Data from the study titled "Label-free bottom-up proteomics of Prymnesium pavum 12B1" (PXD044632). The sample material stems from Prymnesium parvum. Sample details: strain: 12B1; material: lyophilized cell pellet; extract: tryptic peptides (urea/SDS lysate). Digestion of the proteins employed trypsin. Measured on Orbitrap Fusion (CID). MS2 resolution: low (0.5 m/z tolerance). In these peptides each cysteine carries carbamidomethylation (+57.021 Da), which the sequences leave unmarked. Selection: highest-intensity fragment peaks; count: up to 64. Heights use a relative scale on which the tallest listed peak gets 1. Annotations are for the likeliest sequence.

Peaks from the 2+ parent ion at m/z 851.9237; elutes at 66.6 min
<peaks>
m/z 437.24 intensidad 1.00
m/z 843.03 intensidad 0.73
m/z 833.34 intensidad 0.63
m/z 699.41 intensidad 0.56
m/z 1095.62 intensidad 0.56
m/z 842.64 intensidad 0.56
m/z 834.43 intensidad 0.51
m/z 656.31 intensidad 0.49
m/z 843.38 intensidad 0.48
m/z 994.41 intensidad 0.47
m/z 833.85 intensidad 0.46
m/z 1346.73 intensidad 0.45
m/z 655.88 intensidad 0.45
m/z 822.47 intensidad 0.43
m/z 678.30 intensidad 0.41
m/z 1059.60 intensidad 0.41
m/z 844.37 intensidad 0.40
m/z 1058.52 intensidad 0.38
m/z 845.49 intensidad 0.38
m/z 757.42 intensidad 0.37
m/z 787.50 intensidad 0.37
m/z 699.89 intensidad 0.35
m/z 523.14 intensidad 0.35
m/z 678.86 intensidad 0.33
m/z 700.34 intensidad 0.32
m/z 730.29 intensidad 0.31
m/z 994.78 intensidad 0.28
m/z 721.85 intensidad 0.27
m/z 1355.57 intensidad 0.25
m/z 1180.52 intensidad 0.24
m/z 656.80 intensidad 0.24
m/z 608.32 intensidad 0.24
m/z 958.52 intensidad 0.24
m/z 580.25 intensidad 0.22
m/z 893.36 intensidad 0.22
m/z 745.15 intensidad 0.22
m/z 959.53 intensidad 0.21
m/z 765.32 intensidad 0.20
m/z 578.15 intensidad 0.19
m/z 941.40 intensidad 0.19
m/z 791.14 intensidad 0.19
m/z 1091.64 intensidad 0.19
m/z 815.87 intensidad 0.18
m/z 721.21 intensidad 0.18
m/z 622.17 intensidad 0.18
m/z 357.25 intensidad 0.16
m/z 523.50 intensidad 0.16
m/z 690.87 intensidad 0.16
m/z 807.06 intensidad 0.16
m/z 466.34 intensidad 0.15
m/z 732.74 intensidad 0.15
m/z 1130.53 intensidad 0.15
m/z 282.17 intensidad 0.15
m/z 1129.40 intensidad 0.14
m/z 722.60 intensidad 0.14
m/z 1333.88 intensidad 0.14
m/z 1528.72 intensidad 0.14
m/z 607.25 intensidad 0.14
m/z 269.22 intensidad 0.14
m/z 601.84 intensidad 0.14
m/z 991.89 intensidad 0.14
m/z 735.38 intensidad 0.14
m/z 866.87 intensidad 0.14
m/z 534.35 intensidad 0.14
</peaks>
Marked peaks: {"b3": 357.25, "y4": 466.34, "y5": 523.14, "a6": 580.25, "b6": 608.32, "y15^2": 730.29, "y7": 735.38, "y8": 822.47, "precursor-H2O^2": 843.03, "y9": 893.36, "y10": 994.41, "y11": 1095.62, "b12": 1180.52, "y14": 1346.73, "b16": 1528.72}
Peptide candidates:
1. NELGGHTTASLVGFSGR (confidence 0.99)
Mods: none; Elemental formula: C72H115N23O25; Mass error: -6.2 ppm; Bonds covered: 10 of 16; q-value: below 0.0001; Organism: Prymnesium parvum; Observed mass: 1701.833 Da